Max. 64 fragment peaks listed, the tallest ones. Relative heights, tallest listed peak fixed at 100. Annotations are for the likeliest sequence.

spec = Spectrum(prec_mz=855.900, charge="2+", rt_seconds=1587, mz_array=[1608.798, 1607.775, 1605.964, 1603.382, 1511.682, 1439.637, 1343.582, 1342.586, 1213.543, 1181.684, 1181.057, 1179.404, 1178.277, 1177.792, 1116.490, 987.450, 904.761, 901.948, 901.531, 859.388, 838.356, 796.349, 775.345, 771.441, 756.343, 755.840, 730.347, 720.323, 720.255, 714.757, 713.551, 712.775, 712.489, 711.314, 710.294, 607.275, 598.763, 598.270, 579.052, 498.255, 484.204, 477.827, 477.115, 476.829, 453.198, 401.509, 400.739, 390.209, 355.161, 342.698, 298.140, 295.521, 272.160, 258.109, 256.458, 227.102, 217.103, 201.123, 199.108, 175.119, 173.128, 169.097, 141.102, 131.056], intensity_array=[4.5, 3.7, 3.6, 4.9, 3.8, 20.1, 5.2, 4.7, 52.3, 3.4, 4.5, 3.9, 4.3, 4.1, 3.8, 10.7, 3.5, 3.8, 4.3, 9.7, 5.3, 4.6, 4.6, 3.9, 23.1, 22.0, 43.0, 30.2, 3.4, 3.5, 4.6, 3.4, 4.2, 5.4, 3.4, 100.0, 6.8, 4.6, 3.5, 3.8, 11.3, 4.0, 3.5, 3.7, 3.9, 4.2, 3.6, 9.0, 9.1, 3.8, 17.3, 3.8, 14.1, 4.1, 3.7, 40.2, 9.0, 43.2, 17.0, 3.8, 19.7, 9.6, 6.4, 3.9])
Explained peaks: 141.102 -> internal-AP-CO | 169.097 -> internal-AP | 173.128 -> a2 | 175.119 -> y1 | 199.108 -> internal-PE-CO | 201.123 -> b2 | 227.102 -> internal-PE | 258.109 -> internal-EQ | 272.160 -> b3 | 298.140 -> internal-APE | 355.161 -> internal-PEQ | 390.209 -> y3 | 453.198 -> internal-PEPE | 484.204 -> internal-EPEQ | 498.255 -> b5 | 598.270 -> y10-H2O(2+) | 598.763 -> y10-NH3(2+) | 607.275 -> y10(2+) | 710.294 -> internal-PEPEQE | 711.314 -> y12-H2O(2+) | 720.323 -> y12(2+) | 730.347 -> y6 | 755.840 -> y13(2+) | 756.343 -> y13(2+) 13C | 859.388 -> y7 | 987.450 -> y8 | 1116.490 -> y9 | 1213.543 -> y10 | 1342.586 -> y11 | 1343.582 -> y11 13C | 1439.637 -> y12
Peptide call: TVAPEPEQEPNESQR
P(correct): 0.99
Mods: none | Molecular formula: C70H111N21O29 | Monoisotopic mass: 1709.7857 Da | Bonds covered: 10 of 14 | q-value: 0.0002 | Protein: Oxysterol-binding protein (A0A0F7SHK6) | Taxon: Phaffia rhodozyma

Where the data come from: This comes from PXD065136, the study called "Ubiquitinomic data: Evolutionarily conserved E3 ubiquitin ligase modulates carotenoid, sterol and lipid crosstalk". Sample: Phaffia rhodozyma. The sample: strain: CBS 6938; material: cells; time: 12 h culture; extract: K-ε-GG ubiquitin remnant peptide enrichment. Digestion protease: trypsin. Measured on Q Exactive HF-X (HCD).